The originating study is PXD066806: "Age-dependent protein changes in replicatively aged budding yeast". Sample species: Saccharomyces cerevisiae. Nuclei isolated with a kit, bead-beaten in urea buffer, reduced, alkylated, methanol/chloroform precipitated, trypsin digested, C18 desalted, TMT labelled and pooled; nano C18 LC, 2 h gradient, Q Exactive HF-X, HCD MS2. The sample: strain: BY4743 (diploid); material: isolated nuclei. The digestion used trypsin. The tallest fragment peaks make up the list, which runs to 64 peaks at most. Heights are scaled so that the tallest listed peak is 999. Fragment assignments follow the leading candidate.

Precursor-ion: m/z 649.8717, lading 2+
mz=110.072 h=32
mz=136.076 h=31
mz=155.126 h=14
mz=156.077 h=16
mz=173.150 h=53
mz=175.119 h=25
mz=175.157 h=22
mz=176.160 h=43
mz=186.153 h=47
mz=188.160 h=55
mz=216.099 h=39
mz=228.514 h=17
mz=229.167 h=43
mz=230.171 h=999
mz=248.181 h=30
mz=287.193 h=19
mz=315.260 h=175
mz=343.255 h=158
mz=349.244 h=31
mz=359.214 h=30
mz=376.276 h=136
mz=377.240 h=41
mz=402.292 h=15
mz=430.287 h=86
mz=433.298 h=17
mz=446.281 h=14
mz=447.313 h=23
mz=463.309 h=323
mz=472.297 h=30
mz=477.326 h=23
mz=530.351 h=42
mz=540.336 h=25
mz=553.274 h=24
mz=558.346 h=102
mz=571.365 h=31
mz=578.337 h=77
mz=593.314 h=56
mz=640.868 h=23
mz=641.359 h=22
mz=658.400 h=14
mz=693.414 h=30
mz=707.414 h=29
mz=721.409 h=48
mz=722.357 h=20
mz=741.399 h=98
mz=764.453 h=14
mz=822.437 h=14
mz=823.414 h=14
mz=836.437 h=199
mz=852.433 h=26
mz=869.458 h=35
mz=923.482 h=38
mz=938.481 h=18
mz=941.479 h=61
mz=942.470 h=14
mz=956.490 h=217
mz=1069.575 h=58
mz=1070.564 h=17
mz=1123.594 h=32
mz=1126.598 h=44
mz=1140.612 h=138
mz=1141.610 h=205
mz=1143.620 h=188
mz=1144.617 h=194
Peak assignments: y1 = 376.276, y2 = 463.309, y3 = 578.337, y4 = 741.399, y5 = 869.458, y6 = 956.490, b1 = 343.255, b2 = 430.287, b3 = 558.346, b4 = 721.409, b5 = 836.437, y2-NH3 = 446.281, y5-NH3 = 852.433, y6-H2O = 938.481, b3-H2O = 540.336, a1 = 315.260, a2 = 402.292, a3 = 530.351, a4 = 693.414, p-H2O 2+ = 640.868, p-NH3 2+ = 641.359, SQ internal = 216.099, immonium Y = 136.076, tag ion = 230.171
Possible identities:
- [TMT6plex]-ISQYDSK[TMT6plex] (prob. 0.99)
PTMs: a TMT 6/10/11-plex tag on the N-terminus and a TMT 6/10/11-plex tag on K7
Calculated mass: 1297.7284 Da
Precursor mass error: +0.4 ppm
Share of listed intensity explained: 62%
Backbone bonds with an ion: 6 of 6
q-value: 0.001
Source protein: Ubiquinone biosynthesis monooxygenase COQ6, mitochondrial (COQ6, P53318)
Protein positions: 149-155
Neutral mass: 1297.729 Da